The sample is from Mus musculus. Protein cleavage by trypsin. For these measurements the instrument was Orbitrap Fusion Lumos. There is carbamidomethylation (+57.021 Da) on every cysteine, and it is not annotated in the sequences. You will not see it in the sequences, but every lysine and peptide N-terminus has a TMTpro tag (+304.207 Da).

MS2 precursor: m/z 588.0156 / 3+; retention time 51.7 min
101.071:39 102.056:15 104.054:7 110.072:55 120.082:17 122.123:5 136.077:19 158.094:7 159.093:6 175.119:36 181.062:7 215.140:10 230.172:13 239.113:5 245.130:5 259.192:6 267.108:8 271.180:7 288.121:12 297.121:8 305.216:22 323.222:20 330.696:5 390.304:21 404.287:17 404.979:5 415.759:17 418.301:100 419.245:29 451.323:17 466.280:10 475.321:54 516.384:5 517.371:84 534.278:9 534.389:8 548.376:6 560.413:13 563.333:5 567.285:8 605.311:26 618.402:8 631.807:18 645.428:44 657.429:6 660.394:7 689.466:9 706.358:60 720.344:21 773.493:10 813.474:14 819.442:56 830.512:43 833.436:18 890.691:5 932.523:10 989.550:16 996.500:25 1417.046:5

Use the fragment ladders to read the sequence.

The precursor has m/z 588.0156 and charge 3+, which gives a neutral mass of 1761.025 Da.

y series read C-terminus first; origin at water plus a proton (19.018):
y1 175.119: +156.101 = R
y3 419.245: +244.126 = a gap that could be F + P, or L/I + M
y4 534.278: +115.033 = D
y5 605.311: +71.033 = A
y6 706.358: +101.047 = T
y7 819.442: +113.084 = L/I
y8 932.523: +113.081 = L/I
y9 989.550: +57.027 = G
From the end of the y ladder to the whole peptide (MH+): 772.48 = a gap, not read here

The b ladder begins at 1.007 (a proton) and is read from the N-terminus:
b1 418.301: +417.294 = L/I with the terminal +304.21
b2 517.371: +99.070 = V
b3 645.428: +128.057 = Q
b4 773.493: +128.065 = Q
b5 830.512: +57.019 = G

Partial sequence: LVQQGLLTAD[244.126 Da]R. Leu and Ile weigh the same, so both are written L.

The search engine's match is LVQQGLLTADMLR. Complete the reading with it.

ML accounts for the 244.126 gap (calc. 244.125).
Calculated mass 1761.014 Da; observed 1761.025 Da.

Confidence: 99%
Marked peaks: 101.07 [immonium Q] | 104.05 [immonium M] | 158.09 [y1-NH3+] | 175.12 [y1+] | 215.14 [LT internal] | 271.18 [y2-NH3+] | 288.12 [TAD internal] | 305.22 [cleaved tag] | 390.30 [a1+] | 418.30 [b1+] | 419.25 [y3+] | 517.37 [b2+] | 534.28 [y4+] | 605.31 [y5+] | 645.43 [b3+] | 706.36 [y6+] | 773.49 [b4+] | 813.47 [b5-NH3+] | 819.44 [y7+] | 830.51 [b5+] | 932.52 [y8+] | 989.55 [y9+]